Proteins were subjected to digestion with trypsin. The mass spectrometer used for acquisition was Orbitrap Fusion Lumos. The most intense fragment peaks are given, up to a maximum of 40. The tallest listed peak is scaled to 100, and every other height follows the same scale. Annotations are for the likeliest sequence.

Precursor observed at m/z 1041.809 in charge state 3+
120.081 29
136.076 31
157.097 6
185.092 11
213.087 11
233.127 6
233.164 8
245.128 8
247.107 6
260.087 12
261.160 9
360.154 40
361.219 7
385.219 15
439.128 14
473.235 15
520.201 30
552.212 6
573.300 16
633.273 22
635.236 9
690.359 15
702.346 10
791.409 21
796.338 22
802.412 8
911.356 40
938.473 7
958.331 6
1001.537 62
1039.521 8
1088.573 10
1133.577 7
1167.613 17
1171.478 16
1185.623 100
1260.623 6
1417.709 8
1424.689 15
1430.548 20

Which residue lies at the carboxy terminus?
K (lysine).

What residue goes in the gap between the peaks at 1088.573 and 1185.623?
Spacing 97.050 -> proline (P), residue mass 97.053.

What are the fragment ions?
mz,ion
385.219,y(3)
690.359,y(6)
791.409,y(7)
1001.537,y(9)
1088.573,y(10)
1185.623,y(11)
1417.709,y(13)
213.087,b(2)
360.154,b(3)
473.235,b(4)
633.273,b(5)
796.338,b(6)
911.356,b(7)
1171.478,b(9)
1430.548,b(12)
1167.613,y(11)-H2O
185.092,a(2)
233.164,internal-FL-CO
245.128,internal-PF
260.087,internal-SGD
261.160,internal-FL
439.128,internal-C[Carbamidomethyl]YD
520.201,internal-PYSGD
552.212,internal-LC[Carbamidomethyl]YD
120.081,imm. F
136.076,imm. Y

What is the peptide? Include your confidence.
DPFLC[Carbamidomethyl]YDPYSGDIYTMPSPLTSFAHTK 98%

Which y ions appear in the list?
y3, y6, y7, y9, y10, y11 and y13.

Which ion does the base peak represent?
m/z 1185.623 represents y(11), namely the last 11 residues (PSPLTSFAHTK), charge 1+.

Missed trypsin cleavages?
Zero missed sites.